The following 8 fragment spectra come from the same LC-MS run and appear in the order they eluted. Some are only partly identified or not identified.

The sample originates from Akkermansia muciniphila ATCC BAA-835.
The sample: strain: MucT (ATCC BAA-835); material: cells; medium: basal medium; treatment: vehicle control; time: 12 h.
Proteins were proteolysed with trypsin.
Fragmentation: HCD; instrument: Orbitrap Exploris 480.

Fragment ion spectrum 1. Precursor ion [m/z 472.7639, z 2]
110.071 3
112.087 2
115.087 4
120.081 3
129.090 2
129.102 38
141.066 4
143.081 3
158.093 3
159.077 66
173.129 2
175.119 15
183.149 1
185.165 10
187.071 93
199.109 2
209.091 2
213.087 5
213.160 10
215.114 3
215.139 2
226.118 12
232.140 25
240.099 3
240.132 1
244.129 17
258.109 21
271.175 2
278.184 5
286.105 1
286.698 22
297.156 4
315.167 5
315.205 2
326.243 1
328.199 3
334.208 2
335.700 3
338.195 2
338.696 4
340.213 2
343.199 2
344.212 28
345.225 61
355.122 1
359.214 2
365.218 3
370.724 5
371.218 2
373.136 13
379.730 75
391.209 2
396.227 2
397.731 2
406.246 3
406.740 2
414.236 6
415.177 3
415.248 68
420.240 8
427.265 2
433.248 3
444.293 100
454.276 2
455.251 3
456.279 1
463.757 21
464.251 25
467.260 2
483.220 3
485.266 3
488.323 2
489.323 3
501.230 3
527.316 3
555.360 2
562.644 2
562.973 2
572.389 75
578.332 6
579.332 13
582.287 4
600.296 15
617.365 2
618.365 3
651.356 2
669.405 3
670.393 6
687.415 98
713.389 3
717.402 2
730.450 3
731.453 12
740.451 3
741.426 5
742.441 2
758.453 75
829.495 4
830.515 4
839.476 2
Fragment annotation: {"y(4)": 444.293, "y(6)": 687.415, "b(2)": 187.071, "y(7)^2+": 379.730, "y(7)": 758.453, "y(5)": 572.389, "y(8)^2+": 415.248, "a(2)": 159.077, "y(3)": 345.225, "y(6)^2+": 344.212, "p-NH3^2+": 464.251, "y(2)": 232.140, "y(5)^2+": 286.698, "b(3)": 258.109, "p-H2O^2+": 463.757, "int. DK": 244.129, "b(6)": 600.296, "y(1)": 175.119, "b(4)": 373.136, "int. VL": 213.160, "int. VL-CO": 185.165, "int. ADKV": 414.236, "y(6)-NH3": 670.393, "int. ADK": 315.167, "y(7)-H2O^2+": 370.724, "y(5)-NH3^2+": 278.184, "y(7)-NH3": 741.426, "b(6)-H2O": 582.287, "y(8)": 829.495, "int. AA-CO": 115.087, "b(5)-H2O": 483.220, "b(7)": 713.389, "y(2)-NH3": 215.114, "y(6)-H2O": 669.405, "b(5)": 501.230, "y(3)-NH3": 328.199, "b(3)-H2O": 240.099, "y(1)-NH3": 158.093, "int. AA": 143.081, "y(6)-NH3^2+": 335.700, "y(8)-H2O^2+": 406.246, "int. DKV": 343.199, "y(7)-NH3^2+": 371.218, "imm R-NH3": 112.087, "y(5)-NH3": 555.360, "y(4)-NH3": 427.265, "int. DKVL": 456.279, "b(4)-H2O": 355.122}
Top candidate: DAADKVLGR (confidence 0.99)

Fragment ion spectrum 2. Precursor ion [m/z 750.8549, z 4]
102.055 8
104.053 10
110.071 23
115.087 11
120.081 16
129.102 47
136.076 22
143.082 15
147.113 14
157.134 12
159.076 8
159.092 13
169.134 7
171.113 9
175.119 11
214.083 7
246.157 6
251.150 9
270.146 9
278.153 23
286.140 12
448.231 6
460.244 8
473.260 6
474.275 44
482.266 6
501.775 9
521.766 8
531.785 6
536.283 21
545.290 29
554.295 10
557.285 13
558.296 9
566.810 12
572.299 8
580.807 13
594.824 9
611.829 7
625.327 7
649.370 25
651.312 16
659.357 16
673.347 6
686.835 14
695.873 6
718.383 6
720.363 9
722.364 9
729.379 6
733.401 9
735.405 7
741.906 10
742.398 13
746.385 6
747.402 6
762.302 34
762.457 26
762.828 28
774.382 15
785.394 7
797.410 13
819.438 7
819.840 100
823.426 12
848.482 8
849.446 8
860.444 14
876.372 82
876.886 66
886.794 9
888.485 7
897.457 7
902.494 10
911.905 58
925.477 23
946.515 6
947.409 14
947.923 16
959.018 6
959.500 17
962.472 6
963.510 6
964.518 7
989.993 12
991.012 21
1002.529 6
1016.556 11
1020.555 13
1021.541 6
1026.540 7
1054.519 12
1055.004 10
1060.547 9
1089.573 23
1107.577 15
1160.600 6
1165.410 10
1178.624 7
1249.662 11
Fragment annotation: {"y(16)^2+": 819.840, "y(17)^2+": 876.372, "y(18)^2+": 911.905, "y(1)-H2O": 129.102, "y(4)": 474.275, "b(11)-H2O^2+": 545.290, "y(15)-NH3^2+": 762.828, "b(7)": 762.457, "b(6)": 649.370, "imm H": 110.071, "y(2)": 278.153, "b(11)-H2O": 1089.573, "b(5)": 536.283, "y(9)": 959.500, "y(6)": 659.357, "int. AA": 143.082, "b(11)": 1107.577, "y(7)": 774.382, "y(1)": 147.113, "y(19)^2+": 947.409, "b(12)-H2O^2+": 580.807, "b(10)": 1020.555, "b(3)": 286.140, "int. AA-CO": 115.087, "b(13)": 1249.662, "b(11)^2+": 554.295, "imm M": 104.053, "y(10)": 1060.547, "int. IH": 251.150, "b(10)-H2O^2+": 501.775, "int. GI": 171.113, "y(10)-H2O^2+": 521.766, "int. SA": 159.076, "b(13)^2+": 625.327, "b(9) iso1": 964.518, "b(12)": 1178.624, "b(12)-H2O": 1160.600, "b(9)-NH3": 946.515, "b(10)-H2O": 1002.529, "y(29)^3+": 962.472, "b(9)^2+": 482.266, "b(9)-H2O^2+": 473.260, "b(9)": 963.510}
Top candidate: DGIIHLINSGSAALD(-18.01)GCM(+15.99)ACTGKDGQPVMK (confidence 0.60) / DGIIHLINSGSAALDGCM(+15.99)ACT(-18.01)GKDGQPVMK (confidence 0.25)
These differ only in where the modification sits.

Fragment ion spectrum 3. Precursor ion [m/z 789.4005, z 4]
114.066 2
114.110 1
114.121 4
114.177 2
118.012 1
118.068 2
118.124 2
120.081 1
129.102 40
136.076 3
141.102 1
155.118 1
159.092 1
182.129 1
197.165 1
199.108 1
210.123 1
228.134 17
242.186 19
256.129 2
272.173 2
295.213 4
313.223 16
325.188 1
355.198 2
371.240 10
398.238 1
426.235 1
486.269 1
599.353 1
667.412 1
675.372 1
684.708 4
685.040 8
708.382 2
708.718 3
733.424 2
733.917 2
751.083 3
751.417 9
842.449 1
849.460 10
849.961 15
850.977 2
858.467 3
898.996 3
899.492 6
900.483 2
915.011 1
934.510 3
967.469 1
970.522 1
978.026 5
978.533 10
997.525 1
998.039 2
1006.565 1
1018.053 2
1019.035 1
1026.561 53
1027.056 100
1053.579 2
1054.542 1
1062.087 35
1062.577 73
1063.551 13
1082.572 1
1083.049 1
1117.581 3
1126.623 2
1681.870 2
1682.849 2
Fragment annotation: {"y(1)-H2O": 129.102, "y(14)-NH3^2+": 849.961, "y(14)-H2O^2+": 849.460, "y(14)^2+": 858.467, "imm Y": 136.076, "y(12)^2+": 733.424, "y(15)^2+": 915.011, "y(18)^2+": 1082.572, "imm F": 120.081}
Top candidate: QYLQFFYGDYLSYPERIQFKHPSVK as its M+1 isotope (confidence 0.40) / QYLQ(+0.98)FFYGDYLSYPERIQFKHPSVK (confidence 0.15)
Either deamidation, or the instrument picked a heavier isotope.

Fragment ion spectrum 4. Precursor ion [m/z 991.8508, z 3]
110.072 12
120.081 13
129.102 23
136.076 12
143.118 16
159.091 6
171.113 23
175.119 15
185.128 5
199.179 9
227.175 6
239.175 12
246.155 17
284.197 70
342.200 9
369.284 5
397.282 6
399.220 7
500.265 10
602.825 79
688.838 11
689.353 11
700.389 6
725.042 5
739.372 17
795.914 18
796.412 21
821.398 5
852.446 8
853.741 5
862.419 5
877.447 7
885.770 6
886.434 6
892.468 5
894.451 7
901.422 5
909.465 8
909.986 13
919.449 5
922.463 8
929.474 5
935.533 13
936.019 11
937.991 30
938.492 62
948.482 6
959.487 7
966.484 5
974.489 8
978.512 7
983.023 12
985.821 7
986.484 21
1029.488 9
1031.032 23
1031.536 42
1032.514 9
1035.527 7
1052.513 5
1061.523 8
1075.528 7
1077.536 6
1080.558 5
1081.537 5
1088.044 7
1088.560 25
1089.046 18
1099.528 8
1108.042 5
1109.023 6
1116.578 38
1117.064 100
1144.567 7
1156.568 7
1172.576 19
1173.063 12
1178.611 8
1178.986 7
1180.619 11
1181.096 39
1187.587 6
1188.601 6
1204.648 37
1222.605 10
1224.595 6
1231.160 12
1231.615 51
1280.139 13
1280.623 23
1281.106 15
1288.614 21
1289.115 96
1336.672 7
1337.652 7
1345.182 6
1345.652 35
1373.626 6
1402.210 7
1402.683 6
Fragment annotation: {"y(21)^2+": 1117.064, "y(24)^2+": 1289.115, "y(11)^2+": 602.825, "b(3)": 284.197, "y(18)^2+ iso1": 938.492, "y(23)^2+": 1231.615, "y(19)^2+ iso1": 1031.536, "y(22)^2+": 1181.096, "y(11)": 1204.648, "y(25)^2+": 1345.652, "y(18)^2+": 937.991, "y(20)^2+": 1088.560, "y(19)^2+": 1031.032, "y(24)-NH3^2+": 1280.623, "b(2)": 171.113, "y(15)^2+ iso1": 796.412, "y(22)-NH3^2+": 1172.576, "y(15)^2+": 795.914, "y(2)": 246.155, "y(14)^2+": 739.372, "a(2)": 143.118, "y(1)": 175.119, "y(24)-H2O^2+": 1280.139, "imm Y": 136.076, "y(13)^2+": 688.838, "y(23)-H2O^2+": 1222.605, "int. LID": 342.200, "int. LL-CO": 199.179, "y(17)^2+": 909.465, "y(16)^2+": 852.446, "b(10)": 1099.528, "y(26)^2+": 1402.210, "p-H2O^3+": 985.821, "b(11)": 1156.568, "y(25)-H2O^2+": 1336.672, "y(7)-NH3": 877.447, "b(4)": 397.282, "imm W": 159.091, "int. LL": 227.175, "y(8)-NH3": 948.482, "y(21)-H2O^2+": 1108.042, "y(18)-NH3^2+": 929.474, "a(4)": 369.284, "b(10)-H2O": 1081.537}
Top candidate: GLLIDTQGN(+0.98)WGNILTGDPAAASRYIEAR (confidence 0.50) / GLLIDTQ(+0.98)GNWGNILTGDPAAASRYIEAR (confidence 0.25) / GLLIDTQGNWGN(+0.98)ILTGDPAAASRYIEAR (confidence 0.05)
These differ only in where the modification sits.

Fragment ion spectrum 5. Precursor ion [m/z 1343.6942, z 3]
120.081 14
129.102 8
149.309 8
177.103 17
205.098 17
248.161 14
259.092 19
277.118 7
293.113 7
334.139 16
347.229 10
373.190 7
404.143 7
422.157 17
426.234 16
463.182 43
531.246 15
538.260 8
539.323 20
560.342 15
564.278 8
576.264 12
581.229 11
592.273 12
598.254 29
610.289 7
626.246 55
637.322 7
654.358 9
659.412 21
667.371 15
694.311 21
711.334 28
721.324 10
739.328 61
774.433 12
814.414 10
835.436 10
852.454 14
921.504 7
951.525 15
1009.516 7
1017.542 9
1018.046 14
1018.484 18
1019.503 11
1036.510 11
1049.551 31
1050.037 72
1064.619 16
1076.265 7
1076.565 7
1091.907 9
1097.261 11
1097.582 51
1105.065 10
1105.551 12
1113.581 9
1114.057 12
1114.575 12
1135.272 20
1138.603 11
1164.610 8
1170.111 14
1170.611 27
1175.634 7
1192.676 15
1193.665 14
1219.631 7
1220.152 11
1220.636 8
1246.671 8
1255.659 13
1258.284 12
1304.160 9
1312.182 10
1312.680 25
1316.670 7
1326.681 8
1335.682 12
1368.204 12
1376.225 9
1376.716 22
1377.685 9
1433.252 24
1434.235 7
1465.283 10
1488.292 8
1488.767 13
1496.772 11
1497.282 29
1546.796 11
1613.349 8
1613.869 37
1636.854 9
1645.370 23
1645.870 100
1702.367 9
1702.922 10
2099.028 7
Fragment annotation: {"y(29)^2+": 1645.870, "y(18)^2+": 1050.037, "b(6)": 739.328, "b(5)": 626.246, "b(4)": 463.182, "y(29)-CH4SO^2+": 1613.869, "y(26)^2+": 1497.282, "a(5)": 598.254, "a(6)": 711.334, "y(20)^2+": 1170.611, "y(23)^2+": 1312.680, "y(25)^2+": 1433.252, "y(24)^2+": 1376.716, "y(6)": 659.412, "int. PTVQL": 539.323, "int. EE": 259.092, "b(9)-H2O": 1018.484, "b(2)": 205.098, "a(2)": 177.103, "int. EEY": 422.157, "b(3)": 334.139, "int. PTVQ": 426.234, "y(5)": 560.342, "imm F": 120.081, "y(2)": 248.161, "y(22)^2+": 1255.659, "y(26)-NH3^2+": 1488.767, "y(19)^2+": 1114.057, "y(19)-NH3^2+": 1105.551, "y(24)-NH3^2+": 1368.204, "y(7)": 774.433, "b(9)": 1036.510, "y(20)-CH4SO^2+": 1138.603, "y(27)^2+": 1546.796, "y(21)^2+": 1220.152, "b(6)-H2O": 721.324, "y(14)^2+": 814.414, "y(3)": 347.229, "y(26)-CH4SO^2+": 1465.283, "y(19)-H2O^2+": 1105.065, "y(30)^2+": 1702.367, "y(23)-NH3^2+": 1304.160, "y(29)-H2O^2+": 1636.854, "y(26)-H2O^2+": 1488.292, "y(1)-H2O": 129.102, "y(10)": 1164.610, "y(22)-H2O^2+": 1246.671, "int. FE": 277.118, "int. EY": 293.113, "int. QPF": 373.190, "y(18)": 2099.028, "int. EEY-H2O": 404.143, "y(8)": 921.504}
Top candidate: GFEEYLPTVQLQNAVLQPFQVTNTM(+15.99)N(+0.98)KFDVNVVTK (confidence 0.70) / GFEEYLPTVQLQNAVLQPFQVTN(+0.98)TM(+15.99)NKFDVNVVTK (confidence 0.15)
These differ only in where the modification sits.

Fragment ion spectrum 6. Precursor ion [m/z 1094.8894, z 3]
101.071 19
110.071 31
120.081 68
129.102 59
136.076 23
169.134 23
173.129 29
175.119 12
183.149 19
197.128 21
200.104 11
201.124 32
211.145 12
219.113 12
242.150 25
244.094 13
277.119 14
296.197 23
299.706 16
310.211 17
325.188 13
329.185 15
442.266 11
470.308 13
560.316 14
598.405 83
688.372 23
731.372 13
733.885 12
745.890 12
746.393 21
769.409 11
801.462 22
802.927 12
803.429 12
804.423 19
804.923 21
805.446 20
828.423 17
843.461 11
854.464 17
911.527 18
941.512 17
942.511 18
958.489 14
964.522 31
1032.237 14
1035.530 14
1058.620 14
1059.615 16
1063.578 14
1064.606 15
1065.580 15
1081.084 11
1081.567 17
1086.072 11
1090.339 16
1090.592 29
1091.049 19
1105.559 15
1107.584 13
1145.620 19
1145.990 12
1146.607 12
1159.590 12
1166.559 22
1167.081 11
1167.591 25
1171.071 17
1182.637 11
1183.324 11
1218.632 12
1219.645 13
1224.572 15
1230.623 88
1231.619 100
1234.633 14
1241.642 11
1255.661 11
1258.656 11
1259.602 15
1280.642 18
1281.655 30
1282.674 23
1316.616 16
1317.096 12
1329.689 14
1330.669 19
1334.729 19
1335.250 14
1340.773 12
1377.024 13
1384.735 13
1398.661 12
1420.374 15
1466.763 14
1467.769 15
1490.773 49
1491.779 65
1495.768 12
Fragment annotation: {"b(22)-H2O^2+": 1231.619, "imm F": 120.081, "y(13) iso1": 1491.779, "y(13)": 1490.773, "y(8)": 964.522, "y(11) iso1": 1281.655, "imm Y": 136.076, "y(6)": 688.372, "y(7)": 801.462, "y(13)^2+ iso1": 746.393, "imm Q": 101.071, "y(11)": 1280.642, "int. NLT": 329.185, "b(10)": 1105.559, "b(9)": 958.489, "y(5)": 560.316, "y(9)": 1063.578, "b(13)^2+": 731.372, "b(11) iso1": 1219.645, "int. PLN": 325.188, "y(13)^2+": 745.890, "b(11)": 1218.632, "y(1)": 175.119, "b(8)": 843.461}
Top candidate: NSKGELTLDFINESELPLNCVYIQNLTGR as its M+2 isotope (confidence 0.65) / NSKGELTLDFIN(+0.98)ESELPLNCVYIQNLTGR as its M+1 isotope (confidence 0.20)
Either deamidation, or the instrument picked a heavier isotope.

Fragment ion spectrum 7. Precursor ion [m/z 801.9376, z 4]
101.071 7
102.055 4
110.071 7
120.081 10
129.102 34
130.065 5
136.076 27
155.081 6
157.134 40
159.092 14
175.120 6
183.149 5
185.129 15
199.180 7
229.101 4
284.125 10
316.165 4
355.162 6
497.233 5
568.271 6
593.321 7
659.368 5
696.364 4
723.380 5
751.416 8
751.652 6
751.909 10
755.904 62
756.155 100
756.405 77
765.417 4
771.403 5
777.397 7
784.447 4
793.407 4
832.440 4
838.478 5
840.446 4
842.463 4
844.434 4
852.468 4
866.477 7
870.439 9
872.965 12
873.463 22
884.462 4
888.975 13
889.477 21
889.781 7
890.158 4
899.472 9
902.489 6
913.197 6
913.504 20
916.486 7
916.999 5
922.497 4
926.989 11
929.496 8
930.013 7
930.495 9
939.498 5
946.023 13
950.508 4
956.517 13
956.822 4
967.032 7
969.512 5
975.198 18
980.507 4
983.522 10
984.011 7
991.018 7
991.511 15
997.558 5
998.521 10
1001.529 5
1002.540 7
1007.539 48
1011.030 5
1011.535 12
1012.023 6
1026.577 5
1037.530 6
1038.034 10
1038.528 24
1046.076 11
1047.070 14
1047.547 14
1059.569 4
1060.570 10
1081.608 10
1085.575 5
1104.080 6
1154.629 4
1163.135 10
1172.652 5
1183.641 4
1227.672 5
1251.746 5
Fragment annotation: {"y(14)^2+": 756.405, "y(1)-H2O": 129.102, "y(20)-H2O^2+": 1038.528, "y(17)^2+ iso1": 889.477, "b(19)^2+": 1047.070, "y(20)^2+": 1047.547, "y(17)^2+": 888.975, "imm F": 120.081, "y(18)-H2O^2+": 930.495, "imm Q": 101.071, "a(2)": 199.180, "imm H": 110.071, "y(19)^2+": 991.018, "y(21)^2+": 1104.080, "b(9)": 997.558, "y(18)^2+": 939.498, "b(22)-H2O^2+": 1227.672, "y(16)^2+": 840.446, "imm E": 102.055, "y(27)^3+": 950.508}
Top candidate: LLQTDIDVVLLCTPPAFRPEHLAAAVDASK as its M+1 isotope (confidence 0.90)

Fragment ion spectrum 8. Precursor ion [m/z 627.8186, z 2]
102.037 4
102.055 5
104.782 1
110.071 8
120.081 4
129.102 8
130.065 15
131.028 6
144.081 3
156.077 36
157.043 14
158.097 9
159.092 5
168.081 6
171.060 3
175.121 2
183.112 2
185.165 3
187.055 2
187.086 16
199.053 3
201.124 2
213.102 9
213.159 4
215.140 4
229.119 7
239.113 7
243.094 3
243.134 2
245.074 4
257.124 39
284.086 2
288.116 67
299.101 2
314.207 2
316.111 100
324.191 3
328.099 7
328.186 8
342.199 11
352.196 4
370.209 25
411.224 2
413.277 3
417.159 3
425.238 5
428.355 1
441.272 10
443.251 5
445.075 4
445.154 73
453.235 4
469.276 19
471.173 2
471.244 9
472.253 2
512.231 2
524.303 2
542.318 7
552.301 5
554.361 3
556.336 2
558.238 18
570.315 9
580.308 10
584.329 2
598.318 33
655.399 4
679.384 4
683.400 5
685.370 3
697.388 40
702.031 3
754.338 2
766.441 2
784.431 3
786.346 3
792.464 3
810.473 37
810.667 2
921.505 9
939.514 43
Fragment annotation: {"b(2)": 316.111, "b(3)": 445.154, "a(2)": 288.116, "y(8)": 939.514, "y(6)": 697.388, "y(2)": 257.124, "y(7)": 810.473, "y(1)": 156.077, "y(5)": 598.318, "y(3)": 370.209, "y(4)": 469.276, "b(4)": 558.238, "int. ELV": 342.199, "y(5)-H2O": 580.308, "int. LVEV": 441.272, "y(8)-H2O": 921.505, "int. ELVE": 471.244, "int. VEV": 328.186, "imm H": 110.071, "int. VE": 229.119, "y(2)-H2O": 239.113, "imm W": 159.092, "imm E": 102.055, "int. EVLT": 443.251, "int. LT": 215.140, "int. LV": 213.159, "y(3)-H2O": 352.196, "a(1)": 102.037, "int. ELV-H2O": 324.191, "a(3)": 417.159, "int. LV-CO": 185.165, "y(7)-H2O": 792.464, "b(6)": 786.346, "int. VE-CO": 201.124, "int. VLT": 314.207, "int. EL": 243.134}
Top candidate: (+26.02)-CWELVEVLTH (confidence 0.90)